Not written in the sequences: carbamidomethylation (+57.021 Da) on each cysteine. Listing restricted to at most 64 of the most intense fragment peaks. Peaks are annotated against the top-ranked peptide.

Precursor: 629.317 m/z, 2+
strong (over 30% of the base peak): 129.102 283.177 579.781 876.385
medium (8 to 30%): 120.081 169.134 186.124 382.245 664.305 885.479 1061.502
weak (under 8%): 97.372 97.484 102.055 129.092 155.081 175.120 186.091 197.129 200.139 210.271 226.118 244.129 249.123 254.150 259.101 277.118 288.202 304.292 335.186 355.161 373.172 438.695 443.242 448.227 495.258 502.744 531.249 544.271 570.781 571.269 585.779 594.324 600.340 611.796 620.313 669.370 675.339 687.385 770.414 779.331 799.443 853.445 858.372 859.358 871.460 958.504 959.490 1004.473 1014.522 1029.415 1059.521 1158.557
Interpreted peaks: 175.120: y1 +R; 448.227: y3 +WS; 664.305: y5 +SE; 779.331: y6 +D; 876.385: y7 +P; 438.695: y7^2; 1004.473: y8 +K; 502.744: y8^2; 1061.502: y9 +G; 531.249: y9^2; 1158.557: y10 +P; 579.781: y10^2; 197.129: b2 +VP; 254.150: b3 +G; 382.245: b4 +K; 594.324: b6 +PD; 858.372: y7-H2O; 859.358: y7-NH3; 570.781: y10-H2O^2; 571.269: y10-NH3^2; 169.134: a2; 620.313: prec-H2O^2; 155.081: internal PG; 186.124: internal GK; 283.177: internal PGK; 495.258: internal PGKPD; 102.055: immonium E
Best match: VPGKPDSEWSR [almost certain, 99%]
PTMs: none
Elemental formula: C55H84N16O18
Calculated mass: 1256.6149 Da
Intensity explained: 68%
Species: Toxoplasma gondii
Order taken from the database: S7-E8, W9-S10

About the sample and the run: Sample origin: Toxoplasma gondii GT1. Tachyzoite lysates immunoprecipitated with anti-HA (Protein A beads); inputs urea/trypsin digested, IPs digested with iST kit (Trypsin/LysC); nanoLC C18 90 min gradient on Q Exactive HF, DDA top20 HCD. Sample conditions: material: tachyzoites. Protein cleavage by trypsin.